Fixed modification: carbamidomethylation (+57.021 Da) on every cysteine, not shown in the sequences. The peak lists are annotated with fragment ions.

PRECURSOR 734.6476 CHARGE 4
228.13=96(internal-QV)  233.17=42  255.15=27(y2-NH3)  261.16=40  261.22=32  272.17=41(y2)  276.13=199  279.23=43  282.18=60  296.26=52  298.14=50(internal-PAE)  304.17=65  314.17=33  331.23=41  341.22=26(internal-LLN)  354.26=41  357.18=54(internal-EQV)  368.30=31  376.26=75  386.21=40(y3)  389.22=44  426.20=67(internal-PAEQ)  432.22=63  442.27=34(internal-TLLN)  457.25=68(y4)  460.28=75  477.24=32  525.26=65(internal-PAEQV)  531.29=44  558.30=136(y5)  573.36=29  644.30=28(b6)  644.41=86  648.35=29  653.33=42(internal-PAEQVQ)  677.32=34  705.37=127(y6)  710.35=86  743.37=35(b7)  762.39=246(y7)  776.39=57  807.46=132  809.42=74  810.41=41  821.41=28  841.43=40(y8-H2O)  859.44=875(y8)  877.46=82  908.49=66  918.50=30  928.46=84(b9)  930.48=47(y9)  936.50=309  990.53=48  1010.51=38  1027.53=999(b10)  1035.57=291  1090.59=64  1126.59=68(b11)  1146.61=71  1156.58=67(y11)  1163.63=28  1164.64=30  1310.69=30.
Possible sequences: {"FAPAEQVQGVVVTLLNLEPAPGFTANPR": "almost certain, 99%"}
Modifications: none
Error: +0.3 ppm
Intensity explained: 56%
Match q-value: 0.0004
Residues whose order the peaks leave open: F1-Q6, Q8-G9, V12-L17, E18-P19, P27-R28

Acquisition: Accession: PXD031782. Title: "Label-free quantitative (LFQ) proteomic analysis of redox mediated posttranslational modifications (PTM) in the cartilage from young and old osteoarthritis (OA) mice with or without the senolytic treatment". Sample organism: Mus musculus. Experimental condition: strain: C57BL/6; material: knee joint cartilage; health: osteoarthritis (anterior cruciate ligament transection). Proteins were digested with trypsin. The experiment used Q Exactive HF as its mass spectrometer.